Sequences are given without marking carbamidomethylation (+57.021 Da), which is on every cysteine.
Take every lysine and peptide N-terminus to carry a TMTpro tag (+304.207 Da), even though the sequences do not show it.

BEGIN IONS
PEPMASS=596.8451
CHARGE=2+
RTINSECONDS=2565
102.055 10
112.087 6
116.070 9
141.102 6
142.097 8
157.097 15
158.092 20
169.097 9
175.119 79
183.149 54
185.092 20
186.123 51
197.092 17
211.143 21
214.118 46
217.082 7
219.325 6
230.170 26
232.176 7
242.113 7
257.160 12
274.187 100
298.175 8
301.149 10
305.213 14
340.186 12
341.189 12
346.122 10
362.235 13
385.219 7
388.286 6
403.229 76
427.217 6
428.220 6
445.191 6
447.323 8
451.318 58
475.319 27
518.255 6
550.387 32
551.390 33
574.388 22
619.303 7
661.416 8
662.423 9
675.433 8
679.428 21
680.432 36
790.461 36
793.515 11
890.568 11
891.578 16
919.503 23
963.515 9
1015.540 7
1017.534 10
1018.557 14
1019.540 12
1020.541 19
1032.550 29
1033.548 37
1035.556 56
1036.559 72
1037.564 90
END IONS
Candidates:
- GLVTDEVR | 0.99
Modified residues: only the fixed ones | Monoisotopic mass: 1191.6784 Da | Backbone bonds with an ion: 7 of 7 | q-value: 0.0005 | Organism: Arabidopsis thaliana | Observed mass: 1191.676 Da
Peak labels: {"102.055": "Imm-E", "112.087": "Imm-R-NH3", "158.092": "y1-NH3", "175.119": "y1", "257.160": "y2-NH3", "274.187": "y2", "301.149": "y5-H2O++", "305.213": "whole tag", "346.122": "internal-TDE", "362.235": "b1", "385.219": "y3-H2O", "403.229": "y3", "445.191": "internal-VTDE", "447.323": "a2", "475.319": "b2", "518.255": "y4", "574.388": "b3", "619.303": "y5", "675.433": "b4", "790.461": "b5", "919.503": "b6"}

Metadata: This sample is of Arabidopsis thaliana origin. Recorded for this sample: material: seedlings; medium: MS solid medium. The proteins were cleaved with trypsin. Instrument: Q Exactive HF (fragmentation by HCD).